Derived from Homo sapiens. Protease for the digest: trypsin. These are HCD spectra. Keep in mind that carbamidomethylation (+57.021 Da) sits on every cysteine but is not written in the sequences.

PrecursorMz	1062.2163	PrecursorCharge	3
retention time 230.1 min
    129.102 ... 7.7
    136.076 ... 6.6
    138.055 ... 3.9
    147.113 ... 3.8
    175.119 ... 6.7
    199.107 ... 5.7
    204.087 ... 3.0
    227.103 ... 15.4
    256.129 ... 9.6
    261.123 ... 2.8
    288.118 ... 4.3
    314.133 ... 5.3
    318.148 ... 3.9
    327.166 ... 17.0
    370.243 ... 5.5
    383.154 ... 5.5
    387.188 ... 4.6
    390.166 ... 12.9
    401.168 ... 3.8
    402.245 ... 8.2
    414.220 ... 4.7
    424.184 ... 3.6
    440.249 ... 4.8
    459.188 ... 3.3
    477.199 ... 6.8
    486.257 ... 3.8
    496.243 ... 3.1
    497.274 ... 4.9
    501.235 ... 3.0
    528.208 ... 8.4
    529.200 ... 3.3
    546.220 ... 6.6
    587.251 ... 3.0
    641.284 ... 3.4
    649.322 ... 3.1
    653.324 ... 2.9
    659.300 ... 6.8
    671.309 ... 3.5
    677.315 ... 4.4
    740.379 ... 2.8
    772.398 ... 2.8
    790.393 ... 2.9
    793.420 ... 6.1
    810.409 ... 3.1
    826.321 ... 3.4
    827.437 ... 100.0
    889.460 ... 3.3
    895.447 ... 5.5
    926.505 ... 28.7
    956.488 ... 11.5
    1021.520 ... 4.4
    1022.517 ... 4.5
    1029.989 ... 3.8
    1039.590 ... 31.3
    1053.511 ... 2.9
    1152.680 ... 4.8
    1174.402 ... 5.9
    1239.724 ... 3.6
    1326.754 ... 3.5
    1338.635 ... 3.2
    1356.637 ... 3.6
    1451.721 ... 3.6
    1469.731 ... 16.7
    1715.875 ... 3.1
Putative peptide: KLQPYYYPTDSIPEYSSILVPNVDNIR [high]
Elemental formula: C147H222N34O45; Explained intensity: 66%; Observed mass: 3183.627 Da; Order not shown by the fragments: K1-Q3, P4-Y6, P8-S11, P13-Y15, P21-D24, N25-I26
Assignments: Imm-Y (136.076); y1 (175.119); internal-PT (199.107); internal-PE (227.103); internal-PY (261.123); internal-PTD (314.133); b3 (370.243); internal-PEY (390.166); internal-PTDS (401.168); y3 (402.245); y7++ (414.220); internal-PYY (424.184); internal-YPTD (477.199); internal-PYYY (587.251); internal-PNVDNI (653.324); internal-PEYSSI (677.315); b6 (793.420); y7-NH3 (810.409); y7 (827.437); y8 (926.505); b7 (956.488); y9 (1039.590); y10 (1152.680); y11 (1239.724); y12 (1326.754); b11-H2O (1338.635); b11 (1356.637); b12-H2O (1451.721); b12 (1469.731); y15 (1715.875)